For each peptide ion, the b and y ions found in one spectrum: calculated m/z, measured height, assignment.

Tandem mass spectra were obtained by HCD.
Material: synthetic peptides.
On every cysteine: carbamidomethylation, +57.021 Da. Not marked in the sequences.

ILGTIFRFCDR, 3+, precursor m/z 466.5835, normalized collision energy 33
175.119 | 15.0% <y1>; 227.175 | 4.0% <b2>; 450.177 | 1.0% <y3>; 450.711 | 2.0% <y6++>; 507.253 | 3.0% <y7++>; 557.777 | 3.0% <y8++>
586.287 | 100.0% <y9++>; 597.245 | 5.0% <y4>; 642.830 | 57.0% <y10++>

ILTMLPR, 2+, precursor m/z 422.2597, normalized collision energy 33
175.119 | 28.0% <y1>; 227.175 | 15.0% <b2>; 272.172 | 13.0% <y2>; 385.256 | 14.0% <y3>; 516.296 | 20.0% <y4>; 617.344 | 100.0% <y5>
730.428 | 23.0% <y6>

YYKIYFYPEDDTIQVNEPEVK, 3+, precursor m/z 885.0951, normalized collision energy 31
147.113 | 13.0% <y1>; 246.181 | 25.0% <y2>; 327.134 | 7.0% <b2>; 375.224 | 3.0% <y3>; 455.229 | 4.0% <b3>; 471.748 | 4.0% <y8++>
472.277 | 100.0% <y4>; 568.313 | 22.0% <b4>; 601.319 | 15.0% <y5>; 715.362 | 95.0% <y6>; 731.376 | 15.0% <b5>; 806.889 | 19.0% <y14++>
814.430 | 68.0% <y7>; 878.445 | 32.0% <b6>; 888.420 | 7.0% <y15++>; 942.489 | 69.0% <y8>; 1041.508 | 40.0% <b7>; 1055.573 | 18.0% <y9>
1156.621 | 7.0% <y10>; 1271.648 | 2.0% <y11>; 1386.675 | 4.0% <y12>; 1612.770 | 3.0% <y14>